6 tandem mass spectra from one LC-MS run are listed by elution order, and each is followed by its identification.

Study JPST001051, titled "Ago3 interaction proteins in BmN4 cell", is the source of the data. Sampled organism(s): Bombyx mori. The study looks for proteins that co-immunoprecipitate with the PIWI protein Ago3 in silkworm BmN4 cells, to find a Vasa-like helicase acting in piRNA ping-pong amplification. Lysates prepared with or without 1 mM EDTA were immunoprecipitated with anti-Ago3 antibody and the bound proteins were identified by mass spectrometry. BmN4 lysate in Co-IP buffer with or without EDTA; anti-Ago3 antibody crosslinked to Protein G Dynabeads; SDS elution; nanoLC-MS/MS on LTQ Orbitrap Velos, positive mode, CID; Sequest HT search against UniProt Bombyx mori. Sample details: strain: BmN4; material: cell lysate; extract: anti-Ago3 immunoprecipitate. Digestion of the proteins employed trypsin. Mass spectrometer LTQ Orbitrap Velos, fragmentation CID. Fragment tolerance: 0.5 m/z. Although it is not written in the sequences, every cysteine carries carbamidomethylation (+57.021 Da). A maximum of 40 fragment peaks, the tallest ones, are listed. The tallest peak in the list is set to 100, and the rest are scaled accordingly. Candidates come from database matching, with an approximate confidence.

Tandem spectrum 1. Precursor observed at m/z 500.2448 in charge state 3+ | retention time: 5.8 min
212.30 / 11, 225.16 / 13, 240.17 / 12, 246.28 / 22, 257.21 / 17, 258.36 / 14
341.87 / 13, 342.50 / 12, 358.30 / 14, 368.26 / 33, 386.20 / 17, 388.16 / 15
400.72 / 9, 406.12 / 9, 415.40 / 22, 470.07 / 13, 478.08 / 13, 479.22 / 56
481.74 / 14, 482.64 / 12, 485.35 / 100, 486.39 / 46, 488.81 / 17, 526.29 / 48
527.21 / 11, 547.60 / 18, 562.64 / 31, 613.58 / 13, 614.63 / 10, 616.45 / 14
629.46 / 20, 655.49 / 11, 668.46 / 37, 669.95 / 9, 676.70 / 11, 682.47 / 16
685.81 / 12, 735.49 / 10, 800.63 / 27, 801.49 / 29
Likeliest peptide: QNYHRPSNSGPNK
Est. probability: 0.99
Assignments:
225.16: b2-H2O
358.30: y3
400.72: y8^2
406.12: b3
415.40: y4
479.22: y9^2
485.35: y5-NH3
526.29: b4-NH3
527.21: b4-NH3 iso1
547.60: y10^2
562.64: b10-H2O^2
616.45: y6
682.47: b5-NH3
685.81: y12^2
800.63: y8

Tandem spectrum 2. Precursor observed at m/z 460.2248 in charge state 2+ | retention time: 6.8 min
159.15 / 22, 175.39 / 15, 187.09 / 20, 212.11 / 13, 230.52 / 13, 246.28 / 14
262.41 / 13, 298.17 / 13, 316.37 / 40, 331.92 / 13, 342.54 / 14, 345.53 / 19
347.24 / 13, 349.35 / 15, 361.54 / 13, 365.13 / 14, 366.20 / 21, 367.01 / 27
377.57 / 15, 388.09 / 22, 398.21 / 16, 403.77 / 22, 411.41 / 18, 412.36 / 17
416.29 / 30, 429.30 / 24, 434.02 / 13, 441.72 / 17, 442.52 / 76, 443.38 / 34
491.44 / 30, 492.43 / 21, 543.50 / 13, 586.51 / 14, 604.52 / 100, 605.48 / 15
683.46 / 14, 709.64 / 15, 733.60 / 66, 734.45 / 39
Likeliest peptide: DAELNETK
Est. probability: 0.95
Assignments:
159.15: a2
187.09: b2
246.28: y4^2
298.17: b3-H2O
316.37: b3
377.57: y3
411.41: b4-H2O
429.30: b4
491.44: y4
543.50: b5
586.51: y5-H2O
604.52: y5
605.48: y5 iso1
733.60: y6
734.45: y6 iso1

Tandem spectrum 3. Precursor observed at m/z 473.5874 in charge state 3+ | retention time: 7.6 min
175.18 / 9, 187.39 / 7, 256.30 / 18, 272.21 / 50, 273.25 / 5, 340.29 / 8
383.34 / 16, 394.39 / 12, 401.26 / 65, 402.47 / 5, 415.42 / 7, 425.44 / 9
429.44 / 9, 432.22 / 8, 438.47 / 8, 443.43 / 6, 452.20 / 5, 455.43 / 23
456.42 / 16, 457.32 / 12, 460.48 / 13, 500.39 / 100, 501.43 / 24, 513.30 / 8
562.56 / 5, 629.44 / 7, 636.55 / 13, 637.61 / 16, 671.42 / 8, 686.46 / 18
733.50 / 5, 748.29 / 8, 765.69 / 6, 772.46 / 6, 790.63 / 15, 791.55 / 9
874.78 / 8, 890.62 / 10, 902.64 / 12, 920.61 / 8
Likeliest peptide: KPPAPAGNGEVEPR
Est. probability: 0.99
Assignments:
175.18: y1
272.21: y2
383.34: y3-H2O
394.39: b4
401.26: y3
429.44: y8^2
460.48: b10^2
500.39: y4
501.43: y4 iso1
513.30: y10^2
562.56: b6
629.44: y5
686.46: y6
733.50: b8
772.46: b9-H2O
790.63: b9
791.55: b9 iso1

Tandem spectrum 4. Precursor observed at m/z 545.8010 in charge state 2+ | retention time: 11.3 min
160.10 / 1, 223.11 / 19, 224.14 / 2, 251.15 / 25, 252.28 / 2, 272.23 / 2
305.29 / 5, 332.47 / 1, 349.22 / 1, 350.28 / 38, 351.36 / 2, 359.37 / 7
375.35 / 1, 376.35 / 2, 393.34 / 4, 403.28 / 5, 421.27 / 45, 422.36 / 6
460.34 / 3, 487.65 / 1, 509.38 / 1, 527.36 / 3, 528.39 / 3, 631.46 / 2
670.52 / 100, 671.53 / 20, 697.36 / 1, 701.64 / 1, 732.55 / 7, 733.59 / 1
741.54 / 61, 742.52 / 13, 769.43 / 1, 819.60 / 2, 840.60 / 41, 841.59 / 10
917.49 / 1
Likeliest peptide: SYVAPITSPR
Est. probability: 0.99
Assignments:
223.11: a2
251.15: b2
272.23: y2
350.28: b3
351.36: b3 iso1
359.37: y3
393.34: a4
403.28: b4-H2O
421.27: b4
422.36: b4 iso1
460.34: y4
631.46: b6
670.52: y6
671.53: y6 iso1
732.55: b7
733.59: b7 iso1
741.54: y7
742.52: y7 iso1
840.60: y8
841.59: y8 iso1

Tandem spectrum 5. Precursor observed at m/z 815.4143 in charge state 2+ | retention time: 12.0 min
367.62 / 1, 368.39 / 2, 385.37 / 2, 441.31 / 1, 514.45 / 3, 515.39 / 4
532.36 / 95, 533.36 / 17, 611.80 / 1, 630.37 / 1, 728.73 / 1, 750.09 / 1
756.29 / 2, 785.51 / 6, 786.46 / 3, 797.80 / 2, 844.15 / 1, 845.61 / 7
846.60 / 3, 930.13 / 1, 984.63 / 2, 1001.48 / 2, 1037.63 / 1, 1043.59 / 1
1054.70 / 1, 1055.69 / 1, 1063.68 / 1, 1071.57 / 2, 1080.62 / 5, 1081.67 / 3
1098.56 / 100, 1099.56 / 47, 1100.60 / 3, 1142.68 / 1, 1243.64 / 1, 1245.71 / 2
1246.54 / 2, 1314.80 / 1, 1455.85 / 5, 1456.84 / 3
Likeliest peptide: GGGGAAGGGSRPTDFPLR
Est. probability: 0.90
Assignments:
368.39: y3-NH3
385.37: y3
515.39: y4-NH3
532.36: y4
533.36: y4 iso1
785.51: b11
786.46: b11 iso1
845.61: y7
846.60: y7 iso1
984.63: y8-NH3
1080.62: b14-H2O
1098.56: b14
1099.56: b14 iso1
1245.71: b15
1455.85: b17
1456.84: b17 iso1

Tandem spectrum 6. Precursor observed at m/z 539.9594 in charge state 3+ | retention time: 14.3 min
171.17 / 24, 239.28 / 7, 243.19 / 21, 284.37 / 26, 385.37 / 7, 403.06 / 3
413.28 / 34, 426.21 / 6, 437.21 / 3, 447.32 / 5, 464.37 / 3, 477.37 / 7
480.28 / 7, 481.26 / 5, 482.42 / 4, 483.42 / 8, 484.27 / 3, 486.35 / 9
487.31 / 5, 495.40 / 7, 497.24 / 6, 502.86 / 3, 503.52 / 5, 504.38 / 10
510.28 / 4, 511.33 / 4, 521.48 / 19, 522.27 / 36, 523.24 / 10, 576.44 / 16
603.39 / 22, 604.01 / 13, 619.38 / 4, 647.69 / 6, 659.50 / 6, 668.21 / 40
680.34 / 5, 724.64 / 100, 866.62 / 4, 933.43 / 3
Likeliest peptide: AVLEYAEESVRVPR
Est. probability: 0.90
Assignments:
171.17: b2
284.37: b3
385.37: a4
413.28: b4
483.42: y12^3
486.35: y8^2
522.27: y9^2
576.44: b5
603.39: y10^2
668.21: y11^2
724.64: y12^2